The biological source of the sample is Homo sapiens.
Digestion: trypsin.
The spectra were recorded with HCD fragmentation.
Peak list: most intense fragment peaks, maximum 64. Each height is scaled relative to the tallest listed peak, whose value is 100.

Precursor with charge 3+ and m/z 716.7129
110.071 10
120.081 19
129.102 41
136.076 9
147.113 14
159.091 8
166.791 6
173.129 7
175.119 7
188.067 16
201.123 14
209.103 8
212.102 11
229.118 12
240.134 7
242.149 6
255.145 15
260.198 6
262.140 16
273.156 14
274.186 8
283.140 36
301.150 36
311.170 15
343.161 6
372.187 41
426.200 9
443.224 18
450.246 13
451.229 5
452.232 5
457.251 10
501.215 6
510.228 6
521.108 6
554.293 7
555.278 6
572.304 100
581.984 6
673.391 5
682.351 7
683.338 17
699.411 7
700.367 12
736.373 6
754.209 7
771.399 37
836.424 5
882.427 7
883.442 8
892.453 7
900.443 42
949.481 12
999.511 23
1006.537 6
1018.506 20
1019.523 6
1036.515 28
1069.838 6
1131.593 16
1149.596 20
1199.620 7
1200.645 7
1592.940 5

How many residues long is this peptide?
Number of residues: 21.

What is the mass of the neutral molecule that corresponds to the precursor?
Taking the proton mass 1.00728 off the m/z and then multiplying by 3 gives 2147.117 Da.

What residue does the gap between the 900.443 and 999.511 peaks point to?
The gap is 99.068, which matches valine (V), residue mass 99.068.

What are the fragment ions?
H immonium: 110.071
y1-H2O: 129.102
y1: 147.113
internal SL-CO: 173.129
b2: 188.067
internal SL: 201.123
internal AH: 209.103
internal PN: 212.102
internal VE: 229.118
internal AAV: 242.149
y2: 262.140
a3: 273.156
b3-H2O: 283.140
b3: 301.150
internal PNV: 311.170
b4: 372.187
internal EAQP: 426.200
b5: 443.224
y5-H2O: 554.293
y5-NH3: 555.278
y5: 572.304
y6-H2O: 682.351
y6-NH3: 683.338
y6: 700.367
y7: 771.399
y8-H2O: 882.427
y8: 900.443
b10: 949.481
y9: 999.511
b11-H2O: 1018.506
b11: 1036.515
b12-H2O: 1131.593
b12: 1149.596
y11: 1199.620

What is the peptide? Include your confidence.
[+43.0058]-GSLAAVAHAQSLVEAQPNVDK
Confidence: 0.99

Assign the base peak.
The signal at m/z 572.304 is annotated y5: the last 5 residues (PNVDK), charge 1+.